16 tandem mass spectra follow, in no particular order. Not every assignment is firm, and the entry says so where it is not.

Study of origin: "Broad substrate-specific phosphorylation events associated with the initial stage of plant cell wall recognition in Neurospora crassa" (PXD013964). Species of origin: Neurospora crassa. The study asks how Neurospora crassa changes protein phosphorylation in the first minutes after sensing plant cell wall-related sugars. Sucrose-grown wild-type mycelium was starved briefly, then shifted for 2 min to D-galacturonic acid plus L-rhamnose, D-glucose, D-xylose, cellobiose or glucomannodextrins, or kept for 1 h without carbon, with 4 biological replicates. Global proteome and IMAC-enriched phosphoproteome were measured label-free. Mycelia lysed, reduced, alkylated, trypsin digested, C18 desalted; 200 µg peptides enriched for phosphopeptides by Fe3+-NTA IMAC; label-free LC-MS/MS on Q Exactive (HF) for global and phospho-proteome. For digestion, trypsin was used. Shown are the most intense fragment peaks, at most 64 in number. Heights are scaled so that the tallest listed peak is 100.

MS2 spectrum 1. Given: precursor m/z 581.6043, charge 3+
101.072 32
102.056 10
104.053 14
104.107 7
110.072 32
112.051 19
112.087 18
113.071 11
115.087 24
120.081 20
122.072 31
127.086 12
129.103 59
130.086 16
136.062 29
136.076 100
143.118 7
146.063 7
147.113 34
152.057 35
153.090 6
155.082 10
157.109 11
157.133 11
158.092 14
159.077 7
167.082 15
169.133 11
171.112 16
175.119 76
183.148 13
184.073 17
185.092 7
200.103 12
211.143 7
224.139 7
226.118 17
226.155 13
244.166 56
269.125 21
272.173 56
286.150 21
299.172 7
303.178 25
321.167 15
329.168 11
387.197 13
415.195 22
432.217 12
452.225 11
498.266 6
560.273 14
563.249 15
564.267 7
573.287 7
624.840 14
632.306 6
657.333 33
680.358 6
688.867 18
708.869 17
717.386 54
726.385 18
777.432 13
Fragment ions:
| m/z | ion |
|---|---|
| 175.119 | y1 |
| 303.178 | y2 |
| 432.217 | y3 |
| 560.273 | y4 |
| 657.333 | y5 |
| 329.168 | y5(2+) |
| 171.112 | b2 |
| 299.172 | b3 |
| 157.109 | y1-H2O |
| 158.092 | y1-NH3 |
| 286.150 | y2-NH3 |
| 415.195 | y3-NH3 |
| 143.118 | a2 |
| 101.072 | immonium Q |
| 102.056 | immonium E |
| 112.087 | immonium R-NH3 |
Plausible peptides: {"LGQIRLS(+79.97)GT(+79.97)PQEQR": "very high"}
Chemical formula: C66H117N23O28P2; Theoretical neutral mass: 1741.7914 Da; Precursor error: -0.2 ppm; Explained intensity: 25%; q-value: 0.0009; Protein's organism: Neurospora crassa

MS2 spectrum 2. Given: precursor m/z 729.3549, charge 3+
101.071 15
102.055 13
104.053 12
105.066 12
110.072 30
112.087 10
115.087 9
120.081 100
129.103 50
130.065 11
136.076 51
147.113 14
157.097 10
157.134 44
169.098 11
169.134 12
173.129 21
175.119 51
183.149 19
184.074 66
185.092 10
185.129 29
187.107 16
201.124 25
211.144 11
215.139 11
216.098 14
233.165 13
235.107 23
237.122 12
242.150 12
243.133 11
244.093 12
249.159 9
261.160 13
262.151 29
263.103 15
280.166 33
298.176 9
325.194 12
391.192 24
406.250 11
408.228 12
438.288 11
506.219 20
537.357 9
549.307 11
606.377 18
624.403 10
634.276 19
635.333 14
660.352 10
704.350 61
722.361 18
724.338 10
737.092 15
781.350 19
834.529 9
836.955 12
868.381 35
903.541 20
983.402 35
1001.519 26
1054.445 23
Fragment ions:
| m/z | ion |
|---|---|
| 175.119 | y1 |
| 262.151 | y2 |
| 391.192 | y3 |
| 506.219 | y4 |
| 634.276 | y5 |
| 781.350 | y6 |
| 868.381 | y7 |
| 983.402 | y8 |
| 1054.445 | y9 |
| 635.333 | b5 |
| 722.361 | b6 |
| 724.338 | y13-NH3(2+) |
| 120.081 | b2-NH3(2+) |
| 325.194 | b3-H3PO4 |
| 438.288 | b4-H3PO4 |
| 537.357 | b5-H3PO4 |
| 704.350 | b6-H2O |
| 834.529 | b8-H3PO4 |
| 1001.519 | b9-H2O |
| 280.166 | internal SPL-H2O |
| 298.176 | internal SPL |
| 101.071 | immonium Q |
| 102.055 | immonium E |
| 112.087 | immonium R-NH3 |
Plausible peptides: {"RVS(+79.97)IVSPLSLADSFQDESR": "very high"}
Chemical formula: C90H149N26O35P; Theoretical neutral mass: 2185.0416 Da; Precursor error: +0.6 ppm; Explained intensity: 45%; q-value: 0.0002; Protein's organism: Neurospora crassa

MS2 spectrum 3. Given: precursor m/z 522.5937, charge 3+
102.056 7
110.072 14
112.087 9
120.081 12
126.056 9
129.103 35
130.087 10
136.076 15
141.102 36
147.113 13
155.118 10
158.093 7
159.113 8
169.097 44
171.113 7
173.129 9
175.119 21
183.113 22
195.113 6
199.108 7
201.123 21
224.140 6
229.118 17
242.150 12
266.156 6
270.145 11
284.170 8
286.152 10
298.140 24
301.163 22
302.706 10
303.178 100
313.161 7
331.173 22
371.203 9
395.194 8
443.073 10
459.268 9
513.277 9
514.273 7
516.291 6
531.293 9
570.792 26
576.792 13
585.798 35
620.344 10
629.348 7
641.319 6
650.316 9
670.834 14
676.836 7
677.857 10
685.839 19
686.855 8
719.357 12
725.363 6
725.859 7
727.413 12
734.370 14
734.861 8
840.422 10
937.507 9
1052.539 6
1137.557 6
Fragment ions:
| m/z | ion |
|---|---|
| 175.119 | y1 |
| 303.178 | y2 |
| 531.293 | y4 |
| 727.413 | y6 |
| 229.118 | b2 |
| 158.093 | y1-NH3 |
| 286.152 | y2-NH3 |
| 513.277 | y4-H2O |
| 620.344 | y11-H3PO4(2+) |
| 677.857 | y12-H3PO4(2+) |
| 298.140 | b3-H2O |
| 371.203 | b7-H3PO4(2+) |
| 937.507 | b9-H3PO4 |
| 201.123 | a2 |
| 112.087 | immonium R-NH3 |
Plausible peptides: {"LDSVTRS(+79.97)PVLDQR": "low", "LDS(+79.97)VTRSPVLDQR": "low", "LDSVT(+79.97)RSPVLDQR": "very low"}
Protein's organism: Neurospora crassa

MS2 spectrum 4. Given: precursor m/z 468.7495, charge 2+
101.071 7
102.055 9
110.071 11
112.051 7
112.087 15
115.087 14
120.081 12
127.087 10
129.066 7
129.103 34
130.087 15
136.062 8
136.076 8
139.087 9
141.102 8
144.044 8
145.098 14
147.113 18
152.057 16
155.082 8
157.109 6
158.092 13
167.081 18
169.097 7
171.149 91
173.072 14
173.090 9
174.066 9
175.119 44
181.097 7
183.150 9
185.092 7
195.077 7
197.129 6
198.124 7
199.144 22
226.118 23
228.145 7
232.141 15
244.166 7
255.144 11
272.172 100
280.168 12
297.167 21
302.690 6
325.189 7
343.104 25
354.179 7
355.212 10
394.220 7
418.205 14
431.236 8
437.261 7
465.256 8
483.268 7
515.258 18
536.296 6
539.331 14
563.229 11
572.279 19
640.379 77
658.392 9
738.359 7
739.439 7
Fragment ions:
| m/z | ion |
|---|---|
| 175.119 | y1 |
| 272.172 | y2 |
| 738.359 | y6 |
| 199.144 | b2 |
| 157.109 | y1-H2O |
| 158.092 | y1-NH3 |
| 255.144 | y2-NH3 |
| 355.212 | y3-H3PO4 |
| 539.331 | y5-H3PO4 |
| 640.379 | y6-H3PO4 |
| 739.439 | y7-H3PO4 |
| 171.149 | a2 |
| 112.087 | immonium R-NH3 |
Plausible peptides: {"VVTALT(+79.97)PR": "very high"}
Chemical formula: C38H70N11O14P; Theoretical neutral mass: 935.4841 Da; Precursor error: +0.3 ppm; Explained intensity: 42%; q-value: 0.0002; Protein's organism: Neurospora crassa

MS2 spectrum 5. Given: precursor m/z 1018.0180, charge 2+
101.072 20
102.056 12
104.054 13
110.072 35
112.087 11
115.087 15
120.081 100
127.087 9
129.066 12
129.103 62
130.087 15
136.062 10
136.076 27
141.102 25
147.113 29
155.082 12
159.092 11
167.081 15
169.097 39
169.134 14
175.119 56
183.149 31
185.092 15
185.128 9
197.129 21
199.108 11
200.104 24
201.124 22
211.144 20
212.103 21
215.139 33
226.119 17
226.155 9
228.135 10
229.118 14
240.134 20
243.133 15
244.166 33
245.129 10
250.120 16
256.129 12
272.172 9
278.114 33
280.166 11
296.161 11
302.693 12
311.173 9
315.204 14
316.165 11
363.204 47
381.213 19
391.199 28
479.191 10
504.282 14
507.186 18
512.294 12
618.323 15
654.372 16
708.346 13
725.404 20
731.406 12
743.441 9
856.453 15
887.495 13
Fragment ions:
| m/z | ion |
|---|---|
| 147.113 | y1 |
| 244.166 | y2 |
| 315.204 | y3 |
| 743.441 | y7 |
| 507.186 | b4 |
| 129.103 | y1-H2O |
| 130.087 | y1-NH3 |
| 226.155 | y2-H2O |
| 479.191 | a4 |
| 120.081 | immonium F |
| 159.092 | immonium W |
Plausible peptides: {"(+42.01)-S(+79.97)SPILNIATWSPAFLAPK": "low", "(+42.01)-SS(+79.97)PILNIATWSPAFLAPK": "very low", "(+42.01)-SSPILNIATWS(+79.97)PAFLAPK": "very low"}

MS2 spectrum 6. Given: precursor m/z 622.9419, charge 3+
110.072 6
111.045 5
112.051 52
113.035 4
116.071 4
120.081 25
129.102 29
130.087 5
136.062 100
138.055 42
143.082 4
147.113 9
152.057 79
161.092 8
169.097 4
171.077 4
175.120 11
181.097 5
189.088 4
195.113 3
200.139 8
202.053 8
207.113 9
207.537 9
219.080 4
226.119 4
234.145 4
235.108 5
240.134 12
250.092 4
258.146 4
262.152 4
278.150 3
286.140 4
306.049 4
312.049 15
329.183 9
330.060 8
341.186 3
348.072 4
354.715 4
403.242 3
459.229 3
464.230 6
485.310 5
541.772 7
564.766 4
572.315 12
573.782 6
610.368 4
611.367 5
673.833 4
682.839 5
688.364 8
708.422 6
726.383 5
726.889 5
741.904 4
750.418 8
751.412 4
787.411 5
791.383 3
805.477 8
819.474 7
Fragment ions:
| m/z | ion |
|---|---|
| 175.120 | y1 |
| 572.315 | y6 |
| 787.411 | y8 |
| 682.839 | y13(2+) |
| 235.108 | b2 |
| 278.150 | y6-NH3(2+) |
| 673.833 | y13-H2O(2+) |
| 207.113 | a2 |
| 110.072 | immonium H |
| 120.081 | immonium F |
Plausible peptides: {"FSST(+79.97)PQSQHSQPASAAR": "low", "FSS(+79.97)TPQSQHSQPASAAR": "very low", "FSSTPQS(+79.97)QHSQPASAAR": "very low"}
Protein's organism: Neurospora crassa

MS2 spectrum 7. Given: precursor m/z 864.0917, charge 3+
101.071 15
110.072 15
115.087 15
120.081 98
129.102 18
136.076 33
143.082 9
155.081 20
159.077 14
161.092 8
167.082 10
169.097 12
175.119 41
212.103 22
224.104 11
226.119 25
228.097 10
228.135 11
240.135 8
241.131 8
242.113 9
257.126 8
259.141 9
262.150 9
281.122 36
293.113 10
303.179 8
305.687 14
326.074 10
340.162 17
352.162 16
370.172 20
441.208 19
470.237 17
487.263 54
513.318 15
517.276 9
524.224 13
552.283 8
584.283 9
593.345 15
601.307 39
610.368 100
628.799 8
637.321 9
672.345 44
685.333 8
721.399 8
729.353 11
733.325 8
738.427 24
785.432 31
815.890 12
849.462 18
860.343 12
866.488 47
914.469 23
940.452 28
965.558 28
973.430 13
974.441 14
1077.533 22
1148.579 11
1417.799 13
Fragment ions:
| m/z | ion |
|---|---|
| 175.119 | y1 |
| 303.179 | y2 |
| 513.318 | y4 |
| 610.368 | y5 |
| 305.687 | y5(2+) |
| 738.427 | y6 |
| 866.488 | y7 |
| 965.558 | y8 |
| 1417.799 | y12 |
| 159.077 | b2 |
| 326.074 | b3 |
| 593.345 | y5-NH3 |
| 721.399 | y6-NH3 |
| 849.462 | y7-NH3 |
| 228.097 | b3-H3PO4 |
| 552.283 | b6-H3PO4 |
| 340.162 | internal PQN |
| 101.071 | immonium Q |
| 110.072 | immonium H |
Plausible peptides: {"TGS(+79.97)PNLGPTHMPQNLVQQPPIQR": "high"}
Chemical formula: C108H177N34O36PS; Theoretical neutral mass: 2589.2523 Da; Precursor error: +0.4 ppm; Explained intensity: 33%; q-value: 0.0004; Protein's organism: Neurospora crassa

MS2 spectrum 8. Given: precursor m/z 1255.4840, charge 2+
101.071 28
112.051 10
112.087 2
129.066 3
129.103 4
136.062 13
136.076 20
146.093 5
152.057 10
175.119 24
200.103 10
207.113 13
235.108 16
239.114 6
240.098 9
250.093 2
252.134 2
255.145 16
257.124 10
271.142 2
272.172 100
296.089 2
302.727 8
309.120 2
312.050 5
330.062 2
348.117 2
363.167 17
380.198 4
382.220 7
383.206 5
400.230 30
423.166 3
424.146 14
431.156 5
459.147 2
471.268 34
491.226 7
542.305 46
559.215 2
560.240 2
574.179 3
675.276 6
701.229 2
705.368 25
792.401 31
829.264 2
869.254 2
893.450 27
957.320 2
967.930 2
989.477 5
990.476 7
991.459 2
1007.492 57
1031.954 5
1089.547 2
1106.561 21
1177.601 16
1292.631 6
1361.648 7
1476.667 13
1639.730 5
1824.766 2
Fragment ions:
| m/z | ion |
|---|---|
| 175.119 | y1 |
| 272.172 | y2 |
| 400.230 | y3 |
| 471.268 | y4 |
| 542.305 | y5 |
| 705.368 | y6 |
| 792.401 | y7 |
| 893.450 | y8 |
| 1007.492 | y9 |
| 1106.561 | y10 |
| 1177.601 | y11 |
| 1292.631 | y12 |
| 235.108 | b2 |
| 363.167 | b3 |
| 491.226 | b4 |
| 255.145 | y2-NH3 |
| 382.220 | y3-H2O |
| 383.206 | y3-NH3 |
| 989.477 | y9-H2O |
| 1361.648 | y13-H3PO4 |
| 1476.667 | y14-H3PO4 |
| 1639.730 | y15-H3PO4 |
| 675.276 | b6-H3PO4 |
| 207.113 | a2 |
| 200.103 | internal AQ |
| 257.124 | internal QQ |
| 271.142 | internal AAQ |
| 101.071 | immonium Q |
| 112.087 | immonium R-NH3 |
| 136.076 | immonium Y |
Plausible peptides: {"YAQQS(+79.97)DYDS(+79.97)DAVNTSYAAQPR": "very high"}
Chemical formula: C99H146N28O45P2; Theoretical neutral mass: 2508.9472 Da; Precursor error: +2.5 ppm; Explained intensity: 80%; Protein's organism: Neurospora crassa

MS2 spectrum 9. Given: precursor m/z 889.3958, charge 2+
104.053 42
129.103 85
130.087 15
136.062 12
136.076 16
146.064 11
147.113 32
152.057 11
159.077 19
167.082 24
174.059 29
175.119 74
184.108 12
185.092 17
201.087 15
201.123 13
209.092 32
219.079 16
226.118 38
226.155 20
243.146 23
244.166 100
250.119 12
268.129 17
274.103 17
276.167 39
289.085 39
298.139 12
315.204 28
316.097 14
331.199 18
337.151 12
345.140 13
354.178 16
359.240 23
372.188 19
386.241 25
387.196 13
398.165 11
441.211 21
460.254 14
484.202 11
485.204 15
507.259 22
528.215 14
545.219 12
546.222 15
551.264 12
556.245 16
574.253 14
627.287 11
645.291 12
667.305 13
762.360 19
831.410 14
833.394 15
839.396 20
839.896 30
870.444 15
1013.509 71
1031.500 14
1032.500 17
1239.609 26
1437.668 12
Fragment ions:
| m/z | ion |
|---|---|
| 175.119 | y1 |
| 387.196 | y3 |
| 1013.509 | y9 |
| 507.259 | y9(2+) |
| 1239.609 | y11 |
| 243.146 | b2 |
| 372.188 | b3 |
| 1437.668 | y13-H3PO4 |
| 226.118 | b2-NH3 |
| 354.178 | b3-H2O |
| 441.211 | b4-H3PO4 |
| 667.305 | b6-H3PO4 |
| 104.053 | immonium M |
Plausible peptides: {"NKES(+79.97)PEPPLTMSPDR": "high"}
Chemical formula: C71H117N20O29PS; Theoretical neutral mass: 1776.7754 Da; Precursor error: +0.9 ppm; Explained intensity: 27%; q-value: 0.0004; Protein's organism: Neurospora crassa

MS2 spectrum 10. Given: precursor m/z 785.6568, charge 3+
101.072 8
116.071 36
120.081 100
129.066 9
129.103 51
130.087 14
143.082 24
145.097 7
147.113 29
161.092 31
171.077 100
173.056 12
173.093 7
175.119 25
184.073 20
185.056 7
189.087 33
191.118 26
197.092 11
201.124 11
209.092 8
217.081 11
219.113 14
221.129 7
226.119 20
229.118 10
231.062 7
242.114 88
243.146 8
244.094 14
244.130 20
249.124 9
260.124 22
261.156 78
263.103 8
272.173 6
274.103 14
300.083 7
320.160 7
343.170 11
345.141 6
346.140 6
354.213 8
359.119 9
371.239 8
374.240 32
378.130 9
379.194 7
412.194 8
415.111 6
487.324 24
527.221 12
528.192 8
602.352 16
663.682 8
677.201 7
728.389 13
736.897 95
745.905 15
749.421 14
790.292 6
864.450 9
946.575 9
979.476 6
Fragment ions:
| m/z | ion |
|---|---|
| 147.113 | y1 |
| 261.156 | y2 |
| 374.240 | y3 |
| 487.324 | y4 |
| 602.352 | y5 |
| 749.421 | y6 |
| 864.450 | y7 |
| 979.476 | y8 |
| 189.087 | b2 |
| 260.124 | b3 |
| 129.103 | y1-H2O |
| 130.087 | y1-NH3 |
| 243.146 | y2-H2O |
| 244.130 | y2-NH3 |
| 171.077 | b2-H2O |
| 242.114 | b3-H2O |
| 161.092 | a2 |
| 101.072 | internal GA-CO |
| 129.066 | internal GA |
| 145.097 | internal TA-CO |
| 173.056 | internal DG |
| 173.093 | internal TA |
| 191.118 | internal AF-CO |
| 201.124 | internal DL-CO |
| 217.081 | internal TD |
| 219.113 | internal AF |
| 221.129 | internal FT-CO |
| 229.118 | internal DL |
| 231.062 | internal DD |
| 244.094 | internal DGA |
| 249.124 | internal FT |
| 263.103 | internal DF |
| 274.103 | internal TDG |
| 320.160 | internal TAF |
| 345.141 | internal TDGA |
| 359.119 | internal DGAD |
| 378.130 | internal DDF |
| 120.081 | immonium F |
Plausible peptides: {"STAFTDGADDLS(+79.97)DDDFDLLNK": "high", "STAFT(+79.97)DGADDLSDDDFDLLNK": "very low"}
Chemical formula: C96H144N23O44P; Theoretical neutral mass: 2353.9475 Da; Precursor error: +0.4 ppm; Explained intensity: 69%; Protein's organism: Neurospora crassa

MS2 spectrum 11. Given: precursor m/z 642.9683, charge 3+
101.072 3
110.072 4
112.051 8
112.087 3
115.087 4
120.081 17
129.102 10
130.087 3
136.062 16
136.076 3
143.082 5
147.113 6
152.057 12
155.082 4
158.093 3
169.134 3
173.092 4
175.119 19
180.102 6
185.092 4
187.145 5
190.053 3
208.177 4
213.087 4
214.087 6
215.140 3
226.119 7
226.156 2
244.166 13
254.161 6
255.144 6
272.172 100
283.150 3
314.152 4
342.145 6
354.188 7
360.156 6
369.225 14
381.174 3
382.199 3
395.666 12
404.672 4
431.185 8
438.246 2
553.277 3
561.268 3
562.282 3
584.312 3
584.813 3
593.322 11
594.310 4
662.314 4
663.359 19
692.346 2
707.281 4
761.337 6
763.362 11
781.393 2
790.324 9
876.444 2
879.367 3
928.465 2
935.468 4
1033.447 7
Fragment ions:
| m/z | ion |
|---|---|
| 175.119 | y1 |
| 272.172 | y2 |
| 561.268 | y5 |
| 662.314 | y6 |
| 763.362 | y7 |
| 876.444 | y8 |
| 707.281 | b7 |
| 404.672 | b8(2+) |
| 879.367 | b9 |
| 158.093 | y1-NH3 |
| 254.161 | y2-H2O |
| 255.144 | y2-NH3 |
| 283.150 | b3-H3PO4 |
| 354.188 | b4-H3PO4 |
| 790.324 | b8-H2O |
| 395.666 | b8-H2O(2+) |
| 781.393 | b9-H3PO4 |
| 431.185 | b9-H2O(2+) |
| 1033.447 | b11-H2O |
| 584.312 | b13-H3PO4(2+) |
| 115.087 | internal AA-CO |
| 143.082 | internal AA |
| 155.082 | internal AT-H2O |
| 173.092 | internal AT |
| 185.092 | internal PS |
| 187.145 | internal TI-CO |
| 213.087 | internal DP |
| 215.140 | internal TI |
| 112.087 | immonium R-NH3 |
| 584.813 | b13-H3PO4(2+) 13C |
Plausible peptides: {"RGS(+79.97)APSATAATITTSSDPR": "moderate", "RGSAPS(+79.97)ATAATITTSSDPR": "very low"}
Protein's organism: Neurospora crassa

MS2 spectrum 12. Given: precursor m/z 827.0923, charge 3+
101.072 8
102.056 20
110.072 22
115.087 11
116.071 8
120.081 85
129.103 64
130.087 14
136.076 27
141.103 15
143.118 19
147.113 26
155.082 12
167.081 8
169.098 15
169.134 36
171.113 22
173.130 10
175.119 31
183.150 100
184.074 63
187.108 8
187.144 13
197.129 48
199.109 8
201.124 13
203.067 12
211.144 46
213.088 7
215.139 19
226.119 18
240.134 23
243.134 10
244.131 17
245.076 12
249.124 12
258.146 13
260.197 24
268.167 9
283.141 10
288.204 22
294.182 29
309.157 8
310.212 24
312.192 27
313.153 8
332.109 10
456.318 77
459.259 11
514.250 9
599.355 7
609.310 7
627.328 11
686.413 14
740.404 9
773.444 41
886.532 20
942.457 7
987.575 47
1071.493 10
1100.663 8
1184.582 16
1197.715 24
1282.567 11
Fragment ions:
| m/z | ion |
|---|---|
| 147.113 | y1 |
| 260.197 | y2 |
| 456.318 | y4 |
| 686.413 | y6 |
| 773.444 | y7 |
| 886.532 | y8 |
| 987.575 | y9 |
| 1100.663 | y10 |
| 1197.715 | y11 |
| 599.355 | y11(2+) |
| 244.131 | b2 |
| 1282.567 | b11 |
| 129.103 | y1-H2O |
| 130.087 | y1-NH3 |
| 226.119 | b2-H2O |
| 313.153 | b3-H3PO4 |
| 740.404 | b7-H3PO4 |
| 942.457 | b9-H3PO4 |
| 1071.493 | b10-H3PO4 |
| 1184.582 | b11-H3PO4 |
| 294.182 | internal PIT-H2O |
| 310.212 | internal PVI |
| 312.192 | internal PIT |
| 332.109 | internal SDE |
| 102.056 | immonium E |
Plausible peptides: {"KDS(+79.97)GKELSDELPITLSTEPVIK": "moderate", "KDSGKELS(+79.97)DELPITLSTEPVIK": "very low"}
Protein's organism: Neurospora crassa

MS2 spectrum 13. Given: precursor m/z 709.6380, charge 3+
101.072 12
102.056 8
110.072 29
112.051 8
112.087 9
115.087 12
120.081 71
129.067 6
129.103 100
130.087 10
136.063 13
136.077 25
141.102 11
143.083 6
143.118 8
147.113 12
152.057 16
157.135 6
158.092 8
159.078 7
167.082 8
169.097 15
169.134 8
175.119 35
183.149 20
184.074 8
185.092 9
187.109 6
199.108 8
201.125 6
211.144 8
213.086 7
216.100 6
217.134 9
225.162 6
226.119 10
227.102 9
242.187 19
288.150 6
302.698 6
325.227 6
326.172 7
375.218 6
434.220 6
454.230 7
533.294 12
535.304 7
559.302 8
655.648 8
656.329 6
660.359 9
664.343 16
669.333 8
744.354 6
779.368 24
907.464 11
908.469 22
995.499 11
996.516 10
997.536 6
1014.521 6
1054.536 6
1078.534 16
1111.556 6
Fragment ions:
| m/z | ion |
|---|---|
| 175.119 | y1 |
| 535.304 | y4 |
| 664.343 | y5 |
| 779.368 | y6 |
| 907.464 | y7 |
| 454.230 | y7(2+) |
| 1054.536 | y8 |
| 1111.556 | y9 |
| 669.333 | y11(2+) |
| 288.150 | b2 |
| 158.092 | y1-NH3 |
| 136.063 | b2-NH3(2+) |
| 102.056 | immonium E |
| 112.087 | immonium R-NH3 |
| 120.081 | immonium F |
Plausible peptides: {"RMTM(+15.99)SS(+79.97)PEGFKDENVFR": "low", "RMTM(+15.99)S(+79.97)SPEGFKDENVFR": "very low", "RMT(+79.97)M(+15.99)SSPEGFKDENVFR": "very low"}
Protein's organism: Neurospora crassa

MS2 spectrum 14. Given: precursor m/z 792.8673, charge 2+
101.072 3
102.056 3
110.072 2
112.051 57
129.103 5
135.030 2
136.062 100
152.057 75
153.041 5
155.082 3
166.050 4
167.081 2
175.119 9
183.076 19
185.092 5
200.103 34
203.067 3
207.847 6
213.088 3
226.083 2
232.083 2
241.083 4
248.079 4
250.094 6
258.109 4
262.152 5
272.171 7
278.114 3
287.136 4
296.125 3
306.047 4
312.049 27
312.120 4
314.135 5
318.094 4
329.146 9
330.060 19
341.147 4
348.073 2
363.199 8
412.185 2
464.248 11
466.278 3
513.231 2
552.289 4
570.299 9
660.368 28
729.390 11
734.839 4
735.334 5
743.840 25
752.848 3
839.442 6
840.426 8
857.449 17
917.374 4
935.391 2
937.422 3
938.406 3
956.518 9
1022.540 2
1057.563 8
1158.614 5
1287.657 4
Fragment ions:
| m/z | ion |
|---|---|
| 175.119 | y1 |
| 262.152 | y2 |
| 363.199 | y3 |
| 464.248 | y4 |
| 660.368 | y6 |
| 200.103 | b2 |
| 329.146 | b3 |
| 729.390 | y7-H3PO4 |
| 857.449 | y8-H3PO4 |
| 937.422 | y8-H2O |
| 938.406 | y8-NH3 |
| 956.518 | y9-H3PO4 |
| 1057.563 | y10-H3PO4 |
| 1158.614 | y11-H3PO4 |
| 1287.657 | y12-H3PO4 |
| 183.076 | b2-NH3 |
| 312.120 | b3-NH3 |
| 412.185 | b4-H2O |
| 513.231 | b5-H2O |
| 101.072 | immonium Q |
| 102.056 | immonium E |
Plausible peptides: {"AQETTVQS(+79.97)PVTTSR": "very high"}
Chemical formula: C61H106N19O28P; Theoretical neutral mass: 1583.7192 Da; Precursor error: +0.5 ppm; Explained intensity: 30%; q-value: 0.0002; Protein's organism: Neurospora crassa

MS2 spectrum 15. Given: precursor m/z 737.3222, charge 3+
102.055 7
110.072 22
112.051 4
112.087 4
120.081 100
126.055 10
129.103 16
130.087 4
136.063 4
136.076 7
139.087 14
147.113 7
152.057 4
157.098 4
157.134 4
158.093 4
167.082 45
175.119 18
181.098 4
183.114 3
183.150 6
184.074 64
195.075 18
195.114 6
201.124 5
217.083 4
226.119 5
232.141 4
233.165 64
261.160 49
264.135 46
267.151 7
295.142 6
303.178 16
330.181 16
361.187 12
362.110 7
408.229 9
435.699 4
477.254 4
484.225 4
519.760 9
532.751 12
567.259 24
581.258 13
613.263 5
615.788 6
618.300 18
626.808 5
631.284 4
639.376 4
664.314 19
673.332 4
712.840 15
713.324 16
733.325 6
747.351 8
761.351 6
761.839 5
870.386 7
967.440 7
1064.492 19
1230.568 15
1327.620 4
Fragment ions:
| m/z | ion |
|---|---|
| 175.119 | y1 |
| 303.178 | y2 |
| 618.300 | y4 |
| 733.325 | y5 |
| 870.386 | y6 |
| 435.699 | y6(2+) |
| 967.440 | y7 |
| 484.225 | y7(2+) |
| 1064.492 | y8 |
| 532.751 | y8(2+) |
| 261.160 | b2 |
| 408.229 | b3 |
| 158.093 | y1-NH3 |
| 567.259 | y9-H3PO4(2+) |
| 1230.568 | y10-H3PO4 |
| 615.788 | y10-H3PO4(2+) |
| 1327.620 | y11-H3PO4 |
| 664.314 | y11-H3PO4(2+) |
| 712.840 | y12-H3PO4(2+) |
| 233.165 | a2 |
| 195.114 | internal PP |
| 267.151 | internal FF-CO |
| 295.142 | internal FF |
| 362.110 | internal S(+79.97)PP |
| 102.055 | immonium E |
| 110.072 | immonium H |
| 112.087 | immonium R-NH3 |
| 120.081 | immonium F |
Plausible peptides: {"LFFIS(+79.97)PPPS(+79.97)PPHDWEQR": "very high"}
Chemical formula: C98H138N24O31P2; Theoretical neutral mass: 2208.9435 Da; Precursor error: +0.6 ppm; Explained intensity: 55%; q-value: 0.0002; Protein's organism: Neurospora crassa

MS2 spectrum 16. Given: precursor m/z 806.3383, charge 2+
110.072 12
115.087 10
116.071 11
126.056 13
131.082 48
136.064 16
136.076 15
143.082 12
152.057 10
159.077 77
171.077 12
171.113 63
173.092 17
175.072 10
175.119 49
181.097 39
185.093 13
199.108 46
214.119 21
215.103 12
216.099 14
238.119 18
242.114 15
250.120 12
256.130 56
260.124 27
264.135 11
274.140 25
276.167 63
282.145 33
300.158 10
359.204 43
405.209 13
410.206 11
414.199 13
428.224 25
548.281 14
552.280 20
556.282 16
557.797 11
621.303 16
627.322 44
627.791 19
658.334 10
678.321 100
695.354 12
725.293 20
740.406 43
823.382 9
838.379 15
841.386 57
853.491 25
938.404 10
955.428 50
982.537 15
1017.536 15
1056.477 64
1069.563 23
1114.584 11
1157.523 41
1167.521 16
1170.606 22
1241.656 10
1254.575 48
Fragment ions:
| m/z | ion |
|---|---|
| 175.119 | y1 |
| 276.167 | y2 |
| 405.209 | y3 |
| 552.280 | y4 |
| 159.077 | b2 |
| 260.124 | b3 |
| 621.303 | y5-H3PO4 |
| 678.321 | y6-H3PO4 |
| 841.386 | y7-H3PO4 |
| 955.428 | y8-H3PO4 |
| 1056.477 | y9-H3PO4 |
| 1157.523 | y10-H3PO4 |
| 1254.575 | y11-H3PO4 |
| 627.791 | y11-H3PO4(2+) |
| 242.114 | b3-H2O |
| 131.082 | a2 |
| 171.113 | internal TP-CO |
| 173.092 | internal AT |
| 181.097 | internal TP-H2O |
| 199.108 | internal TP |
| 216.099 | internal TN |
| 282.145 | internal TPT-H2O |
| 300.158 | internal TPT |
| 414.199 | internal PTTN |
| 136.076 | immonium Y |
Plausible peptides: {"SATPTTNYGS(+79.97)FETR": "very high"}
Chemical formula: C65H99N18O28P; Theoretical neutral mass: 1610.6614 Da; Precursor error: +0.4 ppm; Explained intensity: 58%; Protein's organism: Neurospora crassa